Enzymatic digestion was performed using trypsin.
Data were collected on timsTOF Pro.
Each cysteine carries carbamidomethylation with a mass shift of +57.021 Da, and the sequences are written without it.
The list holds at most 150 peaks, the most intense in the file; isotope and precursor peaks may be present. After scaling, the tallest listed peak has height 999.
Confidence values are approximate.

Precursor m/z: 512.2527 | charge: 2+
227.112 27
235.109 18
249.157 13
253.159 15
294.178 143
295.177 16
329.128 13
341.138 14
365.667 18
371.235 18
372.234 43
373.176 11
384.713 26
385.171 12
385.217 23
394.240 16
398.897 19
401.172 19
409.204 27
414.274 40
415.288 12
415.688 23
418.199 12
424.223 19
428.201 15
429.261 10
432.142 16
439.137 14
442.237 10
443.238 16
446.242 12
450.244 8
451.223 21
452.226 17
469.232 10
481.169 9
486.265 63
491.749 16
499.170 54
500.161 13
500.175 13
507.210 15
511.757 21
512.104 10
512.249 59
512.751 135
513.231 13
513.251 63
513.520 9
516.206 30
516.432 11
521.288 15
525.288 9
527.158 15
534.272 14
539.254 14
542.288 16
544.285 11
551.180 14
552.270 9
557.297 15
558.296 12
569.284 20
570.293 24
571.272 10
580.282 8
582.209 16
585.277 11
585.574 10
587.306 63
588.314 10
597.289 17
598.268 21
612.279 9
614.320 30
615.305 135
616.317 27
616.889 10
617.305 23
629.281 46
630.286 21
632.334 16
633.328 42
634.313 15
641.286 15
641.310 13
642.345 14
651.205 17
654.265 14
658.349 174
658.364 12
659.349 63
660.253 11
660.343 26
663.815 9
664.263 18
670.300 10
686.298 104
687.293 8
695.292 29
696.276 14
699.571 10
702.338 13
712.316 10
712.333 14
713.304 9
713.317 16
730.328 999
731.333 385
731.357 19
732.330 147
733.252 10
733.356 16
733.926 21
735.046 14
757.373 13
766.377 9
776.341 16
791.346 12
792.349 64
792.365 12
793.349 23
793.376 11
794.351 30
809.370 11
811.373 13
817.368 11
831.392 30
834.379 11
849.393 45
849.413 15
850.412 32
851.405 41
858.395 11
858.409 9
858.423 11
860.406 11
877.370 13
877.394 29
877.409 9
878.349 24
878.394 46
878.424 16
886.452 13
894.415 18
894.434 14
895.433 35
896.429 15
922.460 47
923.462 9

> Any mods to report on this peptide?
The answer is no.

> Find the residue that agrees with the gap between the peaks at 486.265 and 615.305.
The gap amounts to 129.040; the matching residue is glutamate (E) at residue mass 129.043.

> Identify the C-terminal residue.
K (lysine).

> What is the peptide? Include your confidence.
TIRDEDFK
Est. probability: 95%

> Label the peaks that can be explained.
294.178 y(2)
409.204 y(3)
809.370 y(6)
922.460 y(7)
371.235 b(3)
486.265 b(4)
615.305 b(5)
730.328 b(6)
365.667 b(6)^2
877.394 b(7)
792.349 y(6)-17
469.232 b(4)-17
597.289 b(5)-18
598.268 b(5)-17
712.316 b(6)-18
713.304 b(6)-17
587.306 a(5)
702.338 a(6)
512.249 p^2
385.217 int IRD
401.172 int RDE
588.314 a(5) M+1
731.333 b(6) M+1
732.330 b(6) M+2
793.349 y(6)-17 M+1
923.462 y(7) M+1

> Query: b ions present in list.
b3, b4, b5, b6 and b7.

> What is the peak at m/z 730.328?
At m/z 730.328 the ion is b(6), which denotes the first 6 residues (TIRDED), charge 1+.

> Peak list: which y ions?
y2, y3, y6 and y7.